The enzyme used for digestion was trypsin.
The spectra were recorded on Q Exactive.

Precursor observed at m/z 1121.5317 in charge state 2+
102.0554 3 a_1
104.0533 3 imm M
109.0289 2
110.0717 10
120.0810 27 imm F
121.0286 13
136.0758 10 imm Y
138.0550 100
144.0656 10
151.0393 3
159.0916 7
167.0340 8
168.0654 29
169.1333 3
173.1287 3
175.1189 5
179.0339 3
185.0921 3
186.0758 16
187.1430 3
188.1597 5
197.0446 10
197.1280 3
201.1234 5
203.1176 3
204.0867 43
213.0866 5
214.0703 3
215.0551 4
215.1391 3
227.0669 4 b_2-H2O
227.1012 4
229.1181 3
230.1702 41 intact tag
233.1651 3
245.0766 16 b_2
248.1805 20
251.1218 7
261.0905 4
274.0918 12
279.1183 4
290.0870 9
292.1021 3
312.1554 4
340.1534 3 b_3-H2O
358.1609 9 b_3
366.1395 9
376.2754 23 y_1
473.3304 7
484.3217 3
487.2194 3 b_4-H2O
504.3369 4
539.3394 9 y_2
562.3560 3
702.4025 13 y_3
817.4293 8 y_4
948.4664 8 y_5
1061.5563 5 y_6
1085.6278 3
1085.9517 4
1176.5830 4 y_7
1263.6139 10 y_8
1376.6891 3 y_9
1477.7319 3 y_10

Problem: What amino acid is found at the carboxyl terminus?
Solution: That is lysine (K).

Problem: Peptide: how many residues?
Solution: A total of 16 residues.

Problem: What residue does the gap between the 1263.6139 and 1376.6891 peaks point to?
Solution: The spacing of 113.0752 matches leucine or isoleucine (L/I), whose residue mass is 113.0841.

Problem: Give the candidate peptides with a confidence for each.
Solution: EDIFMETLSDIMDYYK(+229.16) (confidence 99%)

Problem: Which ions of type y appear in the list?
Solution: y1, y2, y3, y4, y5, y6, y7, y8, y9 and y10.

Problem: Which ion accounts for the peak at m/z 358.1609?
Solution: m/z 358.1609: b_3, the first 3 residues (EDI), charge 1+.